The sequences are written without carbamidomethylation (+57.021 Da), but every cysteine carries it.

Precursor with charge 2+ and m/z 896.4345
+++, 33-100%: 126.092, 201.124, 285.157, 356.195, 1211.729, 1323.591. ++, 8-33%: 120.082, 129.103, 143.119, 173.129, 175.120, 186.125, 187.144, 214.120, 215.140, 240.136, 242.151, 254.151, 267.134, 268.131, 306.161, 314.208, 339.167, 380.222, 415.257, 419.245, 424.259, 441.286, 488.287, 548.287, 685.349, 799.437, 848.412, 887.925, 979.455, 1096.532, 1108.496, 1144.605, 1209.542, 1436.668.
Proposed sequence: (+42.01)-KNAINTEMYHEIMR, probability 95%
Molecular formula: C76H122N22O24S2; Theoretical neutral mass: 1790.8444 Da; Error: +5.6 ppm; Share of listed intensity explained: 48%; Bond coverage: 12 of 13; Organism: Homo sapiens; Precursor neutral mass: 1790.854 Da; Order taken from the database: K1-N2
Interpreted peaks: y1 at 175.120 | y2 at 306.161 | y3 at 419.245 | y4 at 548.287 | y5 at 685.349 | y6 at 848.412 | y7 at 979.455 | y8 at 1108.496 | y9 at 1209.542 | y10 at 1323.591 | y11 at 1436.668 | b2 at 285.157 | b3 at 356.195 | b2-17 at 268.131 | b3-17 at 339.167 | a1 at 143.119 | precursor-17^2 at 887.925

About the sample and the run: Derived from Homo sapiens. Experimental condition: method: Q Exactive, LC-MS/MS. The protease used was trypsin. Precursors were fragmented using HCD.